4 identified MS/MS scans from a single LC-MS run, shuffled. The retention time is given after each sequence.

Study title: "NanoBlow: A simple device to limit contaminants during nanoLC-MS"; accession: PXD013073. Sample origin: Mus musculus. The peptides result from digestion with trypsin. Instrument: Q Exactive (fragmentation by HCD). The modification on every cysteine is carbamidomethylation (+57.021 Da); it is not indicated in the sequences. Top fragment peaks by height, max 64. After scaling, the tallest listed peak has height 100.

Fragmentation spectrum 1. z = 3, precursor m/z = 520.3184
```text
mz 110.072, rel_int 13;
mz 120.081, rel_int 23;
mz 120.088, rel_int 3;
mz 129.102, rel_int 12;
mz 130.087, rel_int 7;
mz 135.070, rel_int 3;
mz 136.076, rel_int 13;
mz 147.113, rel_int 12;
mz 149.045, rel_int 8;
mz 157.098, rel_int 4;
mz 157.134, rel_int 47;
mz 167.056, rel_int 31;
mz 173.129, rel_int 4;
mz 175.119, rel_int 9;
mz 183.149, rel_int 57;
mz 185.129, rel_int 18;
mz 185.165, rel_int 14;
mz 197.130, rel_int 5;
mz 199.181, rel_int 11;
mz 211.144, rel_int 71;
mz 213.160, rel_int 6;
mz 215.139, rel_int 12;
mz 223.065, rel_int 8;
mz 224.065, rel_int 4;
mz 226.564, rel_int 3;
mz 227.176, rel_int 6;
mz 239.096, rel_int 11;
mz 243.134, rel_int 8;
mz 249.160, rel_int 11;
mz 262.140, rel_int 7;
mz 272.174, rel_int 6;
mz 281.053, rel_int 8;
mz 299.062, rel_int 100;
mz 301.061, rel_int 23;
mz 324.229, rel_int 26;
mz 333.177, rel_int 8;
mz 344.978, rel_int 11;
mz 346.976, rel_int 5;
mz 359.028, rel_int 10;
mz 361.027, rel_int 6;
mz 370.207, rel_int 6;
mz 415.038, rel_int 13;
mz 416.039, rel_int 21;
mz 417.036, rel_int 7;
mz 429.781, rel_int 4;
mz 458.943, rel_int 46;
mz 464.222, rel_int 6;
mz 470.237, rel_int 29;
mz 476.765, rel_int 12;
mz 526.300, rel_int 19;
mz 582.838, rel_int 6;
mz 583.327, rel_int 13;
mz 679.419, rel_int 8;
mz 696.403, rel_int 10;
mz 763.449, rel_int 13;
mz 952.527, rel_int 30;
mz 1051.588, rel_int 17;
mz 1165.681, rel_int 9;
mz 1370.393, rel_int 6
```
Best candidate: ALPLIVGAQLIHADK
Chance of being right: 99%
Marked peaks: y1 at 147.113, y2 at 262.140, y3 at 333.177, y4 at 470.237, y5 at 583.327, y6 at 696.403, y9 at 952.527, y9^2+ at 476.765, y10 at 1051.588, y10^2+ at 526.300, y11^2+ at 582.838, y13^3+ at 458.943, b2 at 185.129, y1-H2O at 129.102, y1-NH3 at 130.087, a2 at 157.134, internal-LPL at 324.229, internal-GAQL at 370.207, imm. H at 110.072
RT: 82.9 min

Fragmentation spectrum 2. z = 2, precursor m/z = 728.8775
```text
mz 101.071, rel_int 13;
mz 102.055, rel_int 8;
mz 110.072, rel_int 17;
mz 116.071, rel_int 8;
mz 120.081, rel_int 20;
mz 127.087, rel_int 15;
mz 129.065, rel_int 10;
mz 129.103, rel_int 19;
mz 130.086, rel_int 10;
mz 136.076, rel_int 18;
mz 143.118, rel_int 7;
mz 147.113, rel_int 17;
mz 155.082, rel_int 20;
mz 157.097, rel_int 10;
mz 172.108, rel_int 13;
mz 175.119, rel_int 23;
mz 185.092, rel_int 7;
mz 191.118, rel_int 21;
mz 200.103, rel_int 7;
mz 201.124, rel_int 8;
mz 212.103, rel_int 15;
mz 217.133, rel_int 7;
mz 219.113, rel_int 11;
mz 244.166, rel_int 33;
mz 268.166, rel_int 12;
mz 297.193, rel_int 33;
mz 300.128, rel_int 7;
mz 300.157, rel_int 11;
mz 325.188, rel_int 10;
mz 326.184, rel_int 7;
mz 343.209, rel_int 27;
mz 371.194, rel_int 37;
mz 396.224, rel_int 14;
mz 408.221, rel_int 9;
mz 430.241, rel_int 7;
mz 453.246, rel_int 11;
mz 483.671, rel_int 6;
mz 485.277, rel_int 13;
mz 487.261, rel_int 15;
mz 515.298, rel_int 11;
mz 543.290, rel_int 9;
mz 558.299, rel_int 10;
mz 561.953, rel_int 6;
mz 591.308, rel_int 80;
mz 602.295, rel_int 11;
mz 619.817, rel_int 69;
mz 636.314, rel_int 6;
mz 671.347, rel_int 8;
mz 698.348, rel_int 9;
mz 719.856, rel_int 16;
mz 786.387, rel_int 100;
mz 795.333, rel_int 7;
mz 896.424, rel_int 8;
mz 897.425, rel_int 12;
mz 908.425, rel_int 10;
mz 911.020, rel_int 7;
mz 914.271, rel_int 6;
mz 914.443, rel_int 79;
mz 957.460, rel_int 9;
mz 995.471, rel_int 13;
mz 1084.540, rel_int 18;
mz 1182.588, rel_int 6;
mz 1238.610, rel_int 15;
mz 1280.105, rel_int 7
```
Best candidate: AFGPGLQGGNAGSPAR
Chance of being right: 99%
Marked peaks: y1 at 175.119, y3 at 343.209, y4 at 430.241, y5 at 487.261, y6 at 558.299, y9 at 786.387, y10 at 914.443, y12 at 1084.540, y13^2+ at 591.308, y14 at 1238.610, y14^2+ at 619.817, b2 at 219.113, b6 at 543.290, b7 at 671.347, y3-NH3 at 326.184, y10-H2O at 896.424, y10-NH3 at 897.425, a2 at 191.118, a6 at 515.298, prec-H2O^2+ at 719.856, internal-GP-CO at 127.087, internal-AG at 129.065, internal-GP at 155.082, internal-SP-CO at 157.097, internal-SP at 185.092, internal-GPG at 212.103, internal-PGL at 268.166, internal-GGNA at 300.128, internal-GPGL at 325.188, internal-PGLQ at 396.224, internal-PGLQG at 453.246, imm. Q at 101.071, imm. F at 120.081
RT: 39.5 min

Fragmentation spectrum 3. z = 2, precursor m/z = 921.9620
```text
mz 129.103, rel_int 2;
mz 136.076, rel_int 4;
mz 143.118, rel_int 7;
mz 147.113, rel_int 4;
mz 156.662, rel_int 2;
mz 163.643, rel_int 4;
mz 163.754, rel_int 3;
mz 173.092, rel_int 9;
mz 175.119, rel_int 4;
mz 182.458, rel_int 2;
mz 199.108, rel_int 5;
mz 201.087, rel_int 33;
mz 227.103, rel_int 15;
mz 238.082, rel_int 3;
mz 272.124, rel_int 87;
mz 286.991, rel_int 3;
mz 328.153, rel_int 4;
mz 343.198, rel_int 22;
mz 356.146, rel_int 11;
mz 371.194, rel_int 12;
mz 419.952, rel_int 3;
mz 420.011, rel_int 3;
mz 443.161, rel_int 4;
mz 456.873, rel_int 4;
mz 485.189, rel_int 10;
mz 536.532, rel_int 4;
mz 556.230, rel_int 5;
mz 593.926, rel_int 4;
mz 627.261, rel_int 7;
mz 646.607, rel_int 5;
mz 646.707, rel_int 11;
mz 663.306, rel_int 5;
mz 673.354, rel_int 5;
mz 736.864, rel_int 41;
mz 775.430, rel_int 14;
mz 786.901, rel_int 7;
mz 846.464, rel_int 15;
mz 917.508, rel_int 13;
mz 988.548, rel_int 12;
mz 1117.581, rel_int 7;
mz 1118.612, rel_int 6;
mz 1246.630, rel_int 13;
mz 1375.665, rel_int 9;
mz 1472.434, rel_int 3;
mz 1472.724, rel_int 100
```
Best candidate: AEAVPEEEAAASVATLER
Chance of being right: 99%
Marked peaks: y1 at 175.119, y7 at 775.430, y8 at 846.464, y9 at 917.508, y10 at 988.548, y11 at 1117.581, y12 at 1246.630, y13 at 1375.665, y14 at 1472.724, y14^2+ at 736.864, b2 at 201.087, b3 at 272.124, b4 at 371.194, a2 at 173.092, a4 at 343.198, internal-PE-CO at 199.108, internal-PE at 227.103, internal-PEE at 356.146, internal-PEEE at 485.189, internal-PEEEAA at 627.261
RT: 64.5 min

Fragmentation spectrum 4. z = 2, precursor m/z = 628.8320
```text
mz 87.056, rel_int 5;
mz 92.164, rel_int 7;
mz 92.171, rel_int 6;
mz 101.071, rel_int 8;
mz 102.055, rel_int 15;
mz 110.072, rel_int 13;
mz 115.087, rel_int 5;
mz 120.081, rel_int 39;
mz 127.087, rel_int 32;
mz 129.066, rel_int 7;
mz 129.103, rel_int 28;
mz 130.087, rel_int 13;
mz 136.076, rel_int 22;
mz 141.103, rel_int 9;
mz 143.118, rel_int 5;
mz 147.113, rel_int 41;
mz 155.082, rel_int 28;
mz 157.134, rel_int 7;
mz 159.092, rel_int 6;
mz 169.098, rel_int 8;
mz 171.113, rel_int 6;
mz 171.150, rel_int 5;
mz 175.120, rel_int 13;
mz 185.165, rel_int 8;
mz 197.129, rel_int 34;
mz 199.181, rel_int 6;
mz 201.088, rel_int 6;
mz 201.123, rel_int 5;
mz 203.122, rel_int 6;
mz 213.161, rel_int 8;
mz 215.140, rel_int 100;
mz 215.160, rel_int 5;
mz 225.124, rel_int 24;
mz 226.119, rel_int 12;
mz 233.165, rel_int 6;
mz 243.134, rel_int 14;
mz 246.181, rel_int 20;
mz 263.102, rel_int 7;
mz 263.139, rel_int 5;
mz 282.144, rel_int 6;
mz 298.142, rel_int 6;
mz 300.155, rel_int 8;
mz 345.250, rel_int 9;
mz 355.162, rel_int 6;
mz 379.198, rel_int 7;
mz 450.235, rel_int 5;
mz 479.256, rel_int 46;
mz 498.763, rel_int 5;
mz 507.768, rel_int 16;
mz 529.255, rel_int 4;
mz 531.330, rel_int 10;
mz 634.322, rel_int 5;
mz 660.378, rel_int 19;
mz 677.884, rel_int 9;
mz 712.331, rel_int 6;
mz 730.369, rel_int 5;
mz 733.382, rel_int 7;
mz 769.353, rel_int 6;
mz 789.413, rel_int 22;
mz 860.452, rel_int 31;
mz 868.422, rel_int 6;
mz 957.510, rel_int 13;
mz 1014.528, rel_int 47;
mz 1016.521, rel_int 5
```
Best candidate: EIGPAEEWVVK
Chance of being right: 99%
Marked peaks: y1 at 147.113, y2 at 246.181, y3 at 345.250, y4 at 531.330, y5 at 660.378, y6 at 789.413, y7 at 860.452, y8 at 957.510, y8^2+ at 479.256, y9 at 1014.528, y9^2+ at 507.768, b2 at 243.134, b3 at 300.155, y1-H2O at 129.103, y1-NH3 at 130.087, y9-H2O^2+ at 498.763, b2-H2O at 225.124, b3-H2O at 282.144, b4-H2O at 379.198, b5-H2O at 450.235, a1 at 102.055, a2 at 215.140, internal-GP-CO at 127.087, internal-PA-CO at 141.103, internal-IG-CO at 143.118, internal-GP at 155.082, internal-PA at 169.098, internal-IG at 171.113, internal-AE at 201.088, internal-GPA at 226.119, internal-PAE at 298.142, internal-GPAE at 355.162, internal-PAEEWV at 712.331, imm. W at 159.092
RT: 60.8 min